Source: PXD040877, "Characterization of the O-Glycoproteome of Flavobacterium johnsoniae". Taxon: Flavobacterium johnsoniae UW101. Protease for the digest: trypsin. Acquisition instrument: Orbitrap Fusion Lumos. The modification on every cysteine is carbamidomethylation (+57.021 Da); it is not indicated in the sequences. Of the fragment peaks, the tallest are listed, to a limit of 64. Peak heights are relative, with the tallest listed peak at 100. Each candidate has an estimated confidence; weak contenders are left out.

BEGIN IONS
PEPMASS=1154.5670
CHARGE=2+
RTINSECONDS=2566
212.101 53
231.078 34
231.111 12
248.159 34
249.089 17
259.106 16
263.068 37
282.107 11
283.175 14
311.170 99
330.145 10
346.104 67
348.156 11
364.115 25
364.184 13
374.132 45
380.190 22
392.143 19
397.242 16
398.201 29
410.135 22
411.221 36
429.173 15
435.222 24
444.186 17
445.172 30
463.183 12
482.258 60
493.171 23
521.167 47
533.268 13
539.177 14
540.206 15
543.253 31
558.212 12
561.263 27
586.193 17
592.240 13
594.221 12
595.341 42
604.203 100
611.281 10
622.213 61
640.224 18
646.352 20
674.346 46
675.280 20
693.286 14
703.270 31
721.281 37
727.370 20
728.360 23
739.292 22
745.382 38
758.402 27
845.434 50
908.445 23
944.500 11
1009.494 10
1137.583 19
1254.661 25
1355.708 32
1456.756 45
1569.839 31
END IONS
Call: EFDM[+15.9949]TVITTVPNVSYLAYTK
Certainty: 0.99
Modified residues: oxidation on M4; Calculated mass: 2307.1345 Da; Precursor mass error: -6.5 ppm; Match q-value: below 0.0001; Protein's organism: Flavobacterium johnsoniae; Neutral mass: 2307.119 Da
Ion assignments: 311.170 [internal VPN] | 346.104 [internal DM[+15.9949]T-H2O] | 622.213 [b5-H2O+] | 482.258 [y4+] | 845.434 [y7+] | 521.167 [b4-H2O+] | 674.346 [internal PNVSYL] | 1456.756 [y13+] | 374.132 [b3-H2O+] | 595.341 [y5+] | 721.281 [b6-H2O+] | 411.221 [y3+] | 248.159 [y2+] | 1355.708 [y12+] | 1569.839 [y14+] | 398.201 [internal PNVS] | 561.263 [internal PNVSY] | 758.402 [y6+] | 1254.661 [y11+] | 364.115 [internal DM[+15.9949]T] | 435.222 [internal SYLA] | 739.292 [b6+] | 410.135 [internal FDM[+15.9949]] | 392.143 [b3+] | 1137.583 [y10-H2O+] | 640.224 [b5+] | 259.106 [b2-H2O+] | 539.177 [b4+] | 364.184 [internal SYL] | 463.183 [internal DM[+15.9949]TV] | 348.156 [internal M[+15.9949]TV] | 944.500 [y8+] | 330.145 [internal M[+15.9949]TV-H2O]